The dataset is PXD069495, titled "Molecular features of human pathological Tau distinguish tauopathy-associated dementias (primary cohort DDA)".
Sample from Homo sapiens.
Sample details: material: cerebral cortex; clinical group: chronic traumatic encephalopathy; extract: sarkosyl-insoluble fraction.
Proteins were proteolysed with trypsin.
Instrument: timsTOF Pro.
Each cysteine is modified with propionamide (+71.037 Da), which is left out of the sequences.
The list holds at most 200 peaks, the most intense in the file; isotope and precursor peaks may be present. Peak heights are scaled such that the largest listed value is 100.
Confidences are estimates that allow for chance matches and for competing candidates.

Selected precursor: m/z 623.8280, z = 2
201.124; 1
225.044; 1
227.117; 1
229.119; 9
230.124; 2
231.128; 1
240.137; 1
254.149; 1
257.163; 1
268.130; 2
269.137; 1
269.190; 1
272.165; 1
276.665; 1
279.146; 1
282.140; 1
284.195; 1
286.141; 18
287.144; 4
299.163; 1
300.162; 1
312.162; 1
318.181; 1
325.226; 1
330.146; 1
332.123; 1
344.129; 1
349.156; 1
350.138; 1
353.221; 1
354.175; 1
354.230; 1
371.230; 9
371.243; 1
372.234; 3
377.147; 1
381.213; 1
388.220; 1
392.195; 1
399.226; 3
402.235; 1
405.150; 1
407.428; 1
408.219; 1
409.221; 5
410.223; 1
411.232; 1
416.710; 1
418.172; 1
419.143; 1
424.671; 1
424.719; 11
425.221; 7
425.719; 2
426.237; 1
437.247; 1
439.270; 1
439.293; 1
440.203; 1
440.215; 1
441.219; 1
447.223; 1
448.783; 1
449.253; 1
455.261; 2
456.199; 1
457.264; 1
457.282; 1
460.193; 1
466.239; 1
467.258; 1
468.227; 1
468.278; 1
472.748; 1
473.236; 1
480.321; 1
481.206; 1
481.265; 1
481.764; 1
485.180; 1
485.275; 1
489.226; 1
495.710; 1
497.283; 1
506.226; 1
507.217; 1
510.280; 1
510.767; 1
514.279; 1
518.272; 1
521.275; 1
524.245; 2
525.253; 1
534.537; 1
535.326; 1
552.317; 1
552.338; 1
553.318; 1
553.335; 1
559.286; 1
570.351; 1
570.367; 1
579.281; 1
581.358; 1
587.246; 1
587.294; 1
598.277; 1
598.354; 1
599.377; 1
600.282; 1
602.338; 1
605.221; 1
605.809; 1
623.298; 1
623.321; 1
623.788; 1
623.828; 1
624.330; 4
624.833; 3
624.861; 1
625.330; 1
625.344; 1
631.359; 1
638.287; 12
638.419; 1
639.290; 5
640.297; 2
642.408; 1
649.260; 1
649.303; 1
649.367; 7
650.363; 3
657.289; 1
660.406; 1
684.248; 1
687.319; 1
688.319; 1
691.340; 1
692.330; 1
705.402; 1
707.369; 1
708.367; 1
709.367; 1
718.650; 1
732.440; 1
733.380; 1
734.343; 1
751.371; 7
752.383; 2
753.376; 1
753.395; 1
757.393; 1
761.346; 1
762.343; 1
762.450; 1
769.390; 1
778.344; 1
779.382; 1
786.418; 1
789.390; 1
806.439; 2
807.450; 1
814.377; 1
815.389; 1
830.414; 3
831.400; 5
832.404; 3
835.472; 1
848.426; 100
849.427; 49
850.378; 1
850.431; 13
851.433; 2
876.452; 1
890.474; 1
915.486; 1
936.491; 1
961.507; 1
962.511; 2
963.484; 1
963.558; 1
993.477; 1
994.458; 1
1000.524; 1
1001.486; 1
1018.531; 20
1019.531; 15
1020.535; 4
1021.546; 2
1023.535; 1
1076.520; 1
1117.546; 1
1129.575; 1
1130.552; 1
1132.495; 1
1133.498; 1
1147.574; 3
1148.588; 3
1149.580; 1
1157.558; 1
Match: VEGLPINDFSR (confidence 99%)
Mods: none
Calculated mass: 1245.6354 Da
Mass error: +4.9 ppm
Backbone bonds with an ion: 8 of 10
Observed mass: 1245.641 Da
Termini: one end was not made by the enzyme
Order not shown by the fragments: F9-R11
Identified fragments:
- 201.124: a2
- 229.119: b2
- 230.124: b2 13C
- 231.128: b2 13C2
- 268.130: b3-18
- 286.141: b3
- 287.144: b3 13C
- 332.123: int DFS-18
- 350.138: int DFS
- 371.230: a4
- 372.234: a4 13C
- 377.147: int NDF
- 381.213: b4-18
- 392.195: y3-17
- 399.226: b4
- 409.221: y3
- 410.223: y3 13C
- 424.719: y7(2+)
- 425.221: y7(2+) 13C
- 425.719: y7(2+) 13C2
- 440.215: int PIND
- 441.219: int PIND 13C
- 472.748: y8-17(2+)
- 481.265: y8(2+)
- 481.764: y8(2+) 13C
- 506.226: y4-18
- 507.217: y4-17
- 524.245: y4
- 525.253: y4 13C
- 623.828: parent(2+)
- 638.287: y5
- 639.290: y5 13C
- 640.297: y5 13C2
- 705.402: b7-18
- 734.343: y6-17
- 751.371: y6
- 830.414: y7-18
- 831.400: y7-17
- 832.404: y7-17 13C
- 848.426: y7
- 849.427: y7 13C
- 850.431: y7 13C2
- 851.433: y7 13C3
- 961.507: y8
- 962.511: y8 13C
- 1000.524: y9-18
- 1001.486: y9-17
- 1018.531: y9
- 1019.531: y9 13C
- 1020.535: y9 13C2
- 1021.546: y9 13C3
- 1129.575: y10-18
- 1130.552: y10-17
- 1147.574: y10